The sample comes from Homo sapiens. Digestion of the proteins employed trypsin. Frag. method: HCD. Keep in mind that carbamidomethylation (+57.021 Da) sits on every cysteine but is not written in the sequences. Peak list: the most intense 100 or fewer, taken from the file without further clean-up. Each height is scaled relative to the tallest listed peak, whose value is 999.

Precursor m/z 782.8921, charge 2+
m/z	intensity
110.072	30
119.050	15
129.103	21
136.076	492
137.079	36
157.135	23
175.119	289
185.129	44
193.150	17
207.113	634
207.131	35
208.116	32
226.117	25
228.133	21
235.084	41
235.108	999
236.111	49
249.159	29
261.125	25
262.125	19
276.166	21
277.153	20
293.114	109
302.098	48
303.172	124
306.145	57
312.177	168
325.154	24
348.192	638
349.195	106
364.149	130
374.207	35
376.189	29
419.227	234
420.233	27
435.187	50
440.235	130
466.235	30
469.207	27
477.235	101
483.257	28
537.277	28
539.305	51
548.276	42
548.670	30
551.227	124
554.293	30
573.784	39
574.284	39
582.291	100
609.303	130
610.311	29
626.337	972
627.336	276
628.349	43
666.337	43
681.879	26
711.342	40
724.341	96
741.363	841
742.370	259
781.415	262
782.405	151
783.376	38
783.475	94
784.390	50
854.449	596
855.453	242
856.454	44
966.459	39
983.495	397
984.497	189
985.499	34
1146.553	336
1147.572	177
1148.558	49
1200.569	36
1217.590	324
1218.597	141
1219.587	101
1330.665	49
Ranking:
1. AYIAYELN[Deamidated]SVQHR (99%)
Mods: deamidation on N8 | Calculated mass: 1563.7682 Da | Mass error: +1.0 ppm | Explained intensity: 83% | Backbone bonds with an ion: 11 of 12 | Protein: Acetyl-CoA carboxylase 1 (ACACA, Q13085) | Neutral mass: 1563.770 Da | Stretches of unproven order: A1-Y2
Fragment ions:
110.072  immonium H
136.076  immonium Y
137.079  immonium Y M+1
157.135  IA-CO internal
175.119  y1
185.129  IA internal
207.113  a2
208.116  a2 M+1
228.133  VQ internal
235.108  b2
236.111  b2 M+1
249.159  YI-CO internal
277.153  YI internal
293.114  YE internal
312.177  y2
348.192  b3
349.195  b3 M+1
364.149  AYE internal
419.227  b4
420.233  b4 M+1
440.235  y3
477.235  IAYE internal
539.305  y4
554.293  a5
573.784  y9++
574.284  y9++ M+1
582.291  b5
609.303  y10++
626.337  y5
627.336  y5 M+1
711.342  b6
724.341  y6-NH3
741.363  y6
742.370  y6 M+1
854.449  y7
855.453  y7 M+1
856.454  y7 M+2
966.459  y8-NH3
983.495  y8
984.497  y8 M+1
985.499  y8 M+2
1146.553  y9
1200.569  y10-NH3
1217.590  y10
1218.597  y10 M+1
1330.665  y11